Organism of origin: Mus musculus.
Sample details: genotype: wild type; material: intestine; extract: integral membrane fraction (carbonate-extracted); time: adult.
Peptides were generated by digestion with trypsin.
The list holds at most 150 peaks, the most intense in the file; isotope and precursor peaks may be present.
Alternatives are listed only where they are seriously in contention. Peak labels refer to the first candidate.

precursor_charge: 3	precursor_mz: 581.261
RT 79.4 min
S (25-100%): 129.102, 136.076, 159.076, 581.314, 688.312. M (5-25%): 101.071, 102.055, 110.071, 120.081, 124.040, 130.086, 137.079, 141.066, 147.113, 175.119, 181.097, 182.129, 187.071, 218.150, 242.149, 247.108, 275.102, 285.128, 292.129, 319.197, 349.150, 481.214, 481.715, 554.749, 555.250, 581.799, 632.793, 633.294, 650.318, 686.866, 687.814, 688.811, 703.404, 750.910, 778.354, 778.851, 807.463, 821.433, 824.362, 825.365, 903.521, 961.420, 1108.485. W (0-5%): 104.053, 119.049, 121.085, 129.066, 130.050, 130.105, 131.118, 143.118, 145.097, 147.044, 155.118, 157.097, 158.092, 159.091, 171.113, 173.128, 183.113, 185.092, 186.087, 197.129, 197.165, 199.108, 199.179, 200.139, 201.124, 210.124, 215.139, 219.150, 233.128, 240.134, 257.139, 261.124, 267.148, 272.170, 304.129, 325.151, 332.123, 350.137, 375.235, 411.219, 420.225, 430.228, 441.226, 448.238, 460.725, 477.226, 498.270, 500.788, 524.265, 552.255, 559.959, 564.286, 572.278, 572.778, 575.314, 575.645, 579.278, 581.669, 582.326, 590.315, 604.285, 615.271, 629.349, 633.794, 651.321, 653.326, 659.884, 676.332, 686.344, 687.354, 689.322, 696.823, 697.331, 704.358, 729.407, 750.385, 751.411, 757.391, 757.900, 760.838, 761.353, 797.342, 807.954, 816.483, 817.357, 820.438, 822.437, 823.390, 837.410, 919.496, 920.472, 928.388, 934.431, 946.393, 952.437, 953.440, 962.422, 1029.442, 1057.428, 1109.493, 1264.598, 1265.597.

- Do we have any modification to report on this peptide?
  Yes, the following: propionamide on C9.

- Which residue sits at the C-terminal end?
  K, lysine.

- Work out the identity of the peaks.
  147.113 is y1, 218.150 is y2, 319.197 is y3, 448.238 is y4, 579.278 is y5, 650.318 is y6, 824.362 is y7, 961.420 is y8, 481.214 is y8(2+), 1108.485 is y9, 554.749 is y9(2+), 604.285 is y10(2+), 632.793 is y11(2+), 696.823 is y12(2+), 778.354 is y13(2+), 187.071 is b2, 350.137 is b3, 129.102 is y1-18, 130.086 is y1-17, 200.139 is y2-18, 201.124 is y2-17, 430.228 is y4-18, 687.814 is y12-18(2+), 688.312 is y12-17(2+), 332.123 is b3-18, 159.076 is a2, 157.097 is GV internal, 158.092 is QG-28 internal, 186.087 is QG internal, 292.129 is YQ internal, 349.150 is YQG internal, 441.226 is GVFH internal, 101.071 is imm. Q, 102.055 is imm. E, 104.053 is imm. M, 110.071 is imm. H, 120.081 is imm. F, 136.076 is imm. Y, 121.085 is imm. F+i, 130.105 is y1-18+i, 137.079 is imm. Y+i, 481.715 is y8(2+)+i, 555.250 is y9(2+)+i, 633.294 is y11(2+)+i, 633.794 is y11(2+)+2i, 651.321 is y6+i, 688.811 is y12-17(2+)+i, 697.331 is y12(2+)+i, 778.851 is y13(2+)+i, 825.365 is y7+i, 962.422 is y8+i, 1109.493 is y9+i

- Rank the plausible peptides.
  GEYQGVFHC[+71.0371]AMETAK, probability 90%

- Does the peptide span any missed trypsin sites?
  None.

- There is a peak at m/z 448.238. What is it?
  Peak at m/z 448.238, assigned y4: the last 4 residues (ETAK), charge 1+.

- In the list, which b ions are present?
  b2 and b3.

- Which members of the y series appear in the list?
  y1, y2, y3, y4, y5, y6, y7, y8, y9, y10, y11, y12 and y13.